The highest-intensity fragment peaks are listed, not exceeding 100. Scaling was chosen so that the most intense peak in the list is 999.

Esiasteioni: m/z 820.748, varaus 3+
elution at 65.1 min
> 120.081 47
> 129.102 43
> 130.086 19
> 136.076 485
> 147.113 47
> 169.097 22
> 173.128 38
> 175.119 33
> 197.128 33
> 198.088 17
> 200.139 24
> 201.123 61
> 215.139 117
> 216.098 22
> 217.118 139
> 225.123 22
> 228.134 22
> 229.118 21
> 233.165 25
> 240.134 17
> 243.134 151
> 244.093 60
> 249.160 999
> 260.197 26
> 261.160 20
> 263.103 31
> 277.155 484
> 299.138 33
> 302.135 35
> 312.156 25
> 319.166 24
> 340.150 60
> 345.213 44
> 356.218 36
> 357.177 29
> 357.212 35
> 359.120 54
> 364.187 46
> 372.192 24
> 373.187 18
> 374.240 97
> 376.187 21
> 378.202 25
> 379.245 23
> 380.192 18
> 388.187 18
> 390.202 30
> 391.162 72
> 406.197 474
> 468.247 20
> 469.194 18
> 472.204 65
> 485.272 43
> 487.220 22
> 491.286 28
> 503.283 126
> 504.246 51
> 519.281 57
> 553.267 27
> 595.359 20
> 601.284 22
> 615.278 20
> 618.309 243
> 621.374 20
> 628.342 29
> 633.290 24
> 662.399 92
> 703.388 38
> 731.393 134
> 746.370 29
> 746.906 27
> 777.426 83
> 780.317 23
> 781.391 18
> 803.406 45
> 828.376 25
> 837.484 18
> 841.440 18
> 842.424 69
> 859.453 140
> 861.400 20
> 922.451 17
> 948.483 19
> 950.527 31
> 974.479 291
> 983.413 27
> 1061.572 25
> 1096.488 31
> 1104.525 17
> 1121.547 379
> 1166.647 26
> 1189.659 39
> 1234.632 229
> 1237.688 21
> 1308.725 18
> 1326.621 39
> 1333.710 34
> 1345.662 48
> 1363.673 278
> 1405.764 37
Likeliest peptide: (+42.01)-AHTLQEVYIELFDQIDENLK (99%)
Formula: C111H170N26O37
Monoisotopic mass: 2459.2220 Da
Intensity explained: 51%
Precursor neutral mass: 2459.222 Da
Order taken from the database: A1-I9
Labelled peaks:
m/z 120.081: imm(F)
m/z 129.102: y1-H2O
m/z 130.086: y1-NH3
m/z 136.076: imm(Y)
m/z 147.113: y1
m/z 260.197: y2
m/z 356.218: int(IEL)
m/z 357.177: int(QEV)
m/z 357.212: y3-NH3
m/z 359.120: int(DEN)
m/z 372.192: int(ELF-H2O)
m/z 374.240: y3
m/z 376.187: int(LFD)
m/z 388.187: int(YIE-H2O)
m/z 390.202: int(ELF)
m/z 391.162: int(FDQ)
m/z 406.197: int(YIE)
m/z 472.204: int(DQID)
m/z 485.272: y4-H2O
m/z 503.283: y4
m/z 504.246: int(LFDQ)
m/z 519.281: int(YIEL)
m/z 601.284: y5-NH3
m/z 618.309: y5
m/z 731.393: y6
m/z 803.406: b7-H2O
m/z 841.440: y7-H2O
m/z 842.424: y7-NH3
m/z 859.453: y7
m/z 974.479: y8
m/z 1104.525: y9-NH3
m/z 1121.547: y9
m/z 1234.632: y10
m/z 1345.662: y11-H2O
m/z 1363.673: y11

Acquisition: The sample was prepared from Homo sapiens. The peptide ions were fragmented by HCD.